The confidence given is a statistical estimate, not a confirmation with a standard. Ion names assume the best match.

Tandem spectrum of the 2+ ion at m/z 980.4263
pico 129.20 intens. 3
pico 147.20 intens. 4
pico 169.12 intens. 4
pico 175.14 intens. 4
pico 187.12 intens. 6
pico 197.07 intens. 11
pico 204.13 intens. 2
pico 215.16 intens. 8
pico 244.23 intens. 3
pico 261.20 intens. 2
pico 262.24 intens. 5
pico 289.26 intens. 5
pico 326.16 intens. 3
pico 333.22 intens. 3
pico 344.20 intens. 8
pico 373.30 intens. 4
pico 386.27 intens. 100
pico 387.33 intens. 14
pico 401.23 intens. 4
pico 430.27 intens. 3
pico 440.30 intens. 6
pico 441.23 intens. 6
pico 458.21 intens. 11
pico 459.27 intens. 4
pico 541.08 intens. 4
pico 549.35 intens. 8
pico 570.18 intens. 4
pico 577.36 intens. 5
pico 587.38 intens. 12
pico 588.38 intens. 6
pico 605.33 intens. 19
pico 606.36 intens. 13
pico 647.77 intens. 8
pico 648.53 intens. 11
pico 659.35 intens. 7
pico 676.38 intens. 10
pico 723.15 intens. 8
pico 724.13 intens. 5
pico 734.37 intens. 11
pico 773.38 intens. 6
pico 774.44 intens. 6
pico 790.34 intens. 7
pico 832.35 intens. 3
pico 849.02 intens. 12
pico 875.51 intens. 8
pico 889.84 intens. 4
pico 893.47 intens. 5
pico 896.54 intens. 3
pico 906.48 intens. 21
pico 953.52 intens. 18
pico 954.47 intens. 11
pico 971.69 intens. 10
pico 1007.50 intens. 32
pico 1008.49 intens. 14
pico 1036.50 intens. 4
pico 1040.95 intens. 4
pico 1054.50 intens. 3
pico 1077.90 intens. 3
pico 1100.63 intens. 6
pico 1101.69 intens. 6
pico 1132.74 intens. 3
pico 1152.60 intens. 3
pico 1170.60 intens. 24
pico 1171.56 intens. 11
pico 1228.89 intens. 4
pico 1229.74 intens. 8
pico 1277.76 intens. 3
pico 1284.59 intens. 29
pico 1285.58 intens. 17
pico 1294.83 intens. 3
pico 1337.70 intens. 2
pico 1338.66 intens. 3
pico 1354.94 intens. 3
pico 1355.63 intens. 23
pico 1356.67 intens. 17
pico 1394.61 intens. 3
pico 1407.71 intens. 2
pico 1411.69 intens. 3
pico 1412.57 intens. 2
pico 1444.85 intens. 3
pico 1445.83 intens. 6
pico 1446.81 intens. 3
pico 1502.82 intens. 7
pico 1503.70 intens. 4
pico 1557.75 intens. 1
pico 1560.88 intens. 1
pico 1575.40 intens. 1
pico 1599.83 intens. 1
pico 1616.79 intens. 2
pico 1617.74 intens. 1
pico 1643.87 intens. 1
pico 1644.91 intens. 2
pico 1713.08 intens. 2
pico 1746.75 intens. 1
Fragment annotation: {"y1 +R": 175.14, "y3 +GG": 289.26, "y4 +P": 386.27, "y5 +Y": 549.35, "y6 +G": 606.36, "y7 +Q": 734.37, "y9 +GD": 906.48, "y10 +T": 1007.50, "y11 +Y": 1170.60, "y12 +N": 1284.59, "y13 +A": 1355.63, "y14 +F": 1502.82, "y15 +N": 1616.79, "b3 +[Acetyl]-TAE": 344.20, "b4 +N": 458.21, "b5 +F": 605.33, "b6 +A": 676.38, "b7 +N": 790.34, "b8 +Y": 953.52, "b9 +T": 1054.50, "b13": 1411.69, "y8-NH3": 832.35, "y11-H2O": 1152.60, "y13-NH3": 1338.66, "y15-NH3": 1599.83, "b2-H2O": 197.07, "b3-H2O": 326.16, "b4-H2O": 440.30, "b4-NH3": 441.23, "b5-H2O": 587.38, "b6-NH3": 659.35, "b7-NH3": 773.38, "b9-H2O": 1036.50, "b13-NH3": 1394.61, "b14-NH3": 1557.75, "a2": 187.12, "a4": 430.27, "a5": 577.36, "parent-H2O^2": 971.69, "y4 M+1": 387.33, "b4 M+1": 459.27, "b8 M+1": 954.47, "y10 M+1": 1008.49, "y11 M+1": 1171.56, "y12 M+1": 1285.58, "y13 M+1": 1356.67, "b13 M+1": 1412.57, "y14 M+1": 1503.70, "y15 M+1": 1617.74}
What it could be: {"[Acetyl]-TAENFANYTGDQGYPGGR": "toss-up, 60%"}

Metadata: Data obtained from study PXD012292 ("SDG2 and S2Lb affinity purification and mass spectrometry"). Source species: Arabidopsis thaliana. The sample: material: seedlings; time: 10 days old. Digestion of the proteins employed trypsin. The experiment used Orbitrap Fusion as its mass spectrometer. Expect fragment mass errors of up to 0.5 m/z.